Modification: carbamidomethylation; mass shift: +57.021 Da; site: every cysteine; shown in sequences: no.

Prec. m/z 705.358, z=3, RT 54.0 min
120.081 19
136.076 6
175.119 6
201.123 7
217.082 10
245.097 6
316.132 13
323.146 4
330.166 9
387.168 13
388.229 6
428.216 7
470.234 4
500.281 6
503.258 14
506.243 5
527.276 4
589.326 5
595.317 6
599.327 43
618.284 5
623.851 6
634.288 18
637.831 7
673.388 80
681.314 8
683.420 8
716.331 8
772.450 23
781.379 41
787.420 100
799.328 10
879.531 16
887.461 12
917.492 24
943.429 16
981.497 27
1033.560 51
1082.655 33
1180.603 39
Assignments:
- y(6), 673.388
- y(7), 772.450
- y(10), 1033.560
- b(2), 217.082
- b(3), 330.166
- b(7), 716.331
- internal APM(ox), 316.132
- internal APM(ox)A, 387.168
- internal GQEI, 428.216
- imm F, 120.081
Plausible peptides:
1. SEIAPM(ox)AAFFGGFVGQEIVK [90%]
Elemental formula: C98H148N22O28S
Monoisotopic mass: 2113.0554 Da
Matched intensity: 32%
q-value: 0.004
Residues whose order the peaks leave open: S1-E2, A4-A7, A8-F10, G11-F13, G15-K20

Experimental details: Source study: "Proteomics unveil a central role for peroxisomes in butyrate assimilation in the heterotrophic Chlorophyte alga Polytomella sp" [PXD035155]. This one is from Polytomella sp. SAG 198.80. Experimental condition: strain: SAG 198.80; material: cells; medium: HAP medium with acetate (1 gC/L); time: exponential growth phase. Digestion: trypsin. The peptides were measured on Q Exactive HF.